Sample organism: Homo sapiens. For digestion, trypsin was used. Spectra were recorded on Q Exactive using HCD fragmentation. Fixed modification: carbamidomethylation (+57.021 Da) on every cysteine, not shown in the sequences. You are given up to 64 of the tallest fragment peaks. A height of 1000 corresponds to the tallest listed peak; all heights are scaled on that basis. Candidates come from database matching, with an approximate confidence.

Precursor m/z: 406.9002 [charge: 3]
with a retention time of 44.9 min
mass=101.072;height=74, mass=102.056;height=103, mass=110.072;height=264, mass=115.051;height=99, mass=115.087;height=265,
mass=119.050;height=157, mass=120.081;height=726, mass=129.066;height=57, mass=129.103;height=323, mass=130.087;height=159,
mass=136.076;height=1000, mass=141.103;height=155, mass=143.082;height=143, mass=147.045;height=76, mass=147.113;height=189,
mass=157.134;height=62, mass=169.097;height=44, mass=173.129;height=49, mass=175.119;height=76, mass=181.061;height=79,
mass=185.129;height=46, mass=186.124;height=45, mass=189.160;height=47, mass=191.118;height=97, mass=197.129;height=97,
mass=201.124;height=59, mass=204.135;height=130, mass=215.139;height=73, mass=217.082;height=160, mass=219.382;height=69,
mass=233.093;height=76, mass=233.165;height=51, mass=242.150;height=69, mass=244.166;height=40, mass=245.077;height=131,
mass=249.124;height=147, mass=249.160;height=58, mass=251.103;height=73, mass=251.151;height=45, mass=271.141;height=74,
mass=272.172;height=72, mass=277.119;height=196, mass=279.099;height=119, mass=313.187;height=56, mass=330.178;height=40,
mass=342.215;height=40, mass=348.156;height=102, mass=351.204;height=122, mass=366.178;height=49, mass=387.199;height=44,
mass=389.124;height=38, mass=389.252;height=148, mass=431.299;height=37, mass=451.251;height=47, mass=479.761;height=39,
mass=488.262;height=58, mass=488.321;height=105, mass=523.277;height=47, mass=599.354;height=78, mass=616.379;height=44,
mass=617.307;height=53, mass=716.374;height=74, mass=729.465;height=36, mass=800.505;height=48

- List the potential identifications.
  AAFEALQVK(+114.04)K - firm, 99%

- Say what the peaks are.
  101.072 [immonium Q], 102.056 [immonium E], 115.087 [a2], 120.081 [immonium F], 129.103 [y1-H2O], 130.087 [y1-NH3], 143.082 [b2], 147.113 [y1], 313.187 [internal ALQ], 348.156 [internal AFE], 389.252 [y2], 488.321 [y3], 599.354 [y4-NH3], 616.379 [y4], 729.465 [y5], 800.505 [y6]

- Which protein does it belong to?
  E3 ubiquitin-protein ligase LRSAM1 (LRSAM1, Q6UWE0), residues 455 to 464.

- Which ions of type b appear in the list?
  b2.

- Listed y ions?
  y1, y2, y3, y4, y5 and y6.

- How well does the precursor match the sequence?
  Compared with the calculated m/z (406.8996), the error amounts to +1.6 ppm.